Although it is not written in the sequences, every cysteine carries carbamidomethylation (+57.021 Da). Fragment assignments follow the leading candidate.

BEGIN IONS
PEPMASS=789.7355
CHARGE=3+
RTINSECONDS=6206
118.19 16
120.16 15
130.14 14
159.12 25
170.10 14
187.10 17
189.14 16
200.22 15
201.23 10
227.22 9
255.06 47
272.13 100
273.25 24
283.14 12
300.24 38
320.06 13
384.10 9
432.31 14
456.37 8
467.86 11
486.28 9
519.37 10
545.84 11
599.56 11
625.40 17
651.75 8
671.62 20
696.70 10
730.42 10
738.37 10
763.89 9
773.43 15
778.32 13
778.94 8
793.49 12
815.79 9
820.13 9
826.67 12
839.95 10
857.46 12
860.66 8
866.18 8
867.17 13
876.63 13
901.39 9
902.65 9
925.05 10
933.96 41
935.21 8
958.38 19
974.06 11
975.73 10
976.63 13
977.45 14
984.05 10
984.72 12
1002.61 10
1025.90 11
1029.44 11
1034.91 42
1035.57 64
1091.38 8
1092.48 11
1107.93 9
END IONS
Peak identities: y1 118.19, imm(F) 120.16, imm(W) 159.12, y2 189.14, a2 272.13, b2 300.24, b12 2+ 696.70, y17 2+ 933.96, y9 976.63, y18 2+ 984.05, y19 2+ 1034.91, y20 2+ 1091.38
Interpretation: WLTTN(+0.98)GFLDKVDENLKTAMAV, probability 45%; else WLTTNGFLDKVDEN(+0.98)LKTAMAV, probability 20%
These differ only in where the modification sits.
Measured neutral mass: 2366.185 Da

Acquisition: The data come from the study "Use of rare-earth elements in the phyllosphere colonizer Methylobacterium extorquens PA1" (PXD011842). The sample originates from Methylorubrum extorquens PA1. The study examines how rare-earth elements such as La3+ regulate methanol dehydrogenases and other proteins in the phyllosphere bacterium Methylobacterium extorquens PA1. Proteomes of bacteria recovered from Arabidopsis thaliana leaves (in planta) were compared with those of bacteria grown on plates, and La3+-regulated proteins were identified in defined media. Sample conditions: strain: PA1; material: bacterial cells. Protease used: trypsin. MS2 spectra: HCD, acquired on Orbitrap Fusion. Fragment tolerance: 0.5 m/z.